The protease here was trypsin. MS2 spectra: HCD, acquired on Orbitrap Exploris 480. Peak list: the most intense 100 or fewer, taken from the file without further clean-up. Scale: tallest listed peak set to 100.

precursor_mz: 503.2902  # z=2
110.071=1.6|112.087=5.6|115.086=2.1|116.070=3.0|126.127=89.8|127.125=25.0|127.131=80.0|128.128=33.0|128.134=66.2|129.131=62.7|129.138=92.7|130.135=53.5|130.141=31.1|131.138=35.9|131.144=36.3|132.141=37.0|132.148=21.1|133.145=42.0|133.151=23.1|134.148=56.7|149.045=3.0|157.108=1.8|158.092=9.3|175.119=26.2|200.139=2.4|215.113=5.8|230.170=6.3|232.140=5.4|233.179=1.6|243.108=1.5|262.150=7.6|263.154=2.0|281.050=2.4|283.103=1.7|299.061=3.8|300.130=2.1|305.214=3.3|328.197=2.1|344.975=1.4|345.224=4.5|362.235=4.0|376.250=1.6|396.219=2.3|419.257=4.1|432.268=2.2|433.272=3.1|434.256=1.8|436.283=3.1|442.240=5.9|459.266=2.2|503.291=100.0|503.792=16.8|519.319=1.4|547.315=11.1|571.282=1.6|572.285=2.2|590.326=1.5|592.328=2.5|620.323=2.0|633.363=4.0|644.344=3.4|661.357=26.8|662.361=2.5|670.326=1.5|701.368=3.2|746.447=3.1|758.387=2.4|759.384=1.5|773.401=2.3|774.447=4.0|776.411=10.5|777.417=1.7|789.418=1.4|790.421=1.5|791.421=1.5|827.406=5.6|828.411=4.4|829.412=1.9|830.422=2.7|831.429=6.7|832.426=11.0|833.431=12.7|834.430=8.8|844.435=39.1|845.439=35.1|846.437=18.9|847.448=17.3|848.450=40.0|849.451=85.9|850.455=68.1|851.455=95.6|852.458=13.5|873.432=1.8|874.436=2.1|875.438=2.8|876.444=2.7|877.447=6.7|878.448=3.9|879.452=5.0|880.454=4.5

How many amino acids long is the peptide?
7 residues long.

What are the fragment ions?
p(2+) (503.291); reporter ion (129.138); reporter ion (126.127); reporter ion (127.131); reporter ion (128.134); reporter ion (129.131); reporter ion (134.148); reporter ion (130.135); reporter ion (133.145); reporter ion (132.141); reporter ion (131.144); reporter ion (131.138); reporter ion (128.128); reporter ion (130.141); b4 (661.357); y1 (175.119); reporter ion (127.125); reporter ion (133.151); reporter ion (132.148); p(2+) 13C (503.792); b3 (547.315); y1-NH3 (158.092); y4-NH3 (442.240); y2-NH3 (215.113); Imm-R-NH3 (112.087); y2 (232.140); y3 (345.224); b2 (419.257); b5 (774.447); a4 (633.363); b1 (362.235); y6 (644.344); tag ion (305.214); a5 (746.447); b4 13C (662.361); y4 (459.266); int(GQN) (300.130); y3-NH3 (328.197); y1-H2O (157.108); a3 (519.319)

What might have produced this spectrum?
[+304.2071]-GGQNIGR
Confidence: almost certain, 99%

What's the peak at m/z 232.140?
m/z 232.140 = y2; the last 2 residues (GR), charge 1+.